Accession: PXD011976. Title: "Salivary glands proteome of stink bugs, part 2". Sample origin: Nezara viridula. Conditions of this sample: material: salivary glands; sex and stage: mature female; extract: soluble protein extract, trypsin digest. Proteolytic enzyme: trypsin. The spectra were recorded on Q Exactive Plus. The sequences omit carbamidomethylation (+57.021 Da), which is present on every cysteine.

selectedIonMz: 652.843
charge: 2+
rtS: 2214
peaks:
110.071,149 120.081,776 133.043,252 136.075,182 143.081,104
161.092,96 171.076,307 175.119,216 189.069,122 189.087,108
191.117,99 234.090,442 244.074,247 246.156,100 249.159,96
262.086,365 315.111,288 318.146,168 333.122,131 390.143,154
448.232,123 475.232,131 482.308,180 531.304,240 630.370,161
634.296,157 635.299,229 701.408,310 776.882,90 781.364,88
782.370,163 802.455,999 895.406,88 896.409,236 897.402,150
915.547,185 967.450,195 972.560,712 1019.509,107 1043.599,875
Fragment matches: 175.12: y1 | 246.16: y2 | 531.30: y4 | 630.37: y5 | 701.41: y6 | 802.46: y7 | 915.55: y8 | 972.56: y9 | 1043.60: y10 | 262.09: b2 | 333.12: b3 | 390.14: b4 | 244.07: b2-H2O | 315.11: b3-H2O | 133.04: a1 | 234.09: a2
Candidate sequences: {"CTAGLTAVWVAR": "99%"}
Mods: only the fixed ones
Chemical formula: C57H93N17O16S
Calculated mass: 1303.6707 Da
Measured neutral mass: 1303.671 Da
Residues the ladder does not order: C1-T2, W9-V10
Probably mixed in: TSFANFADICR, 2+, precursor 651.30. Ions: 189.09: b2 | 448.23: y3 | 634.30: y5 | 781.36: y6 | 895.41: y7 | 967.45: b9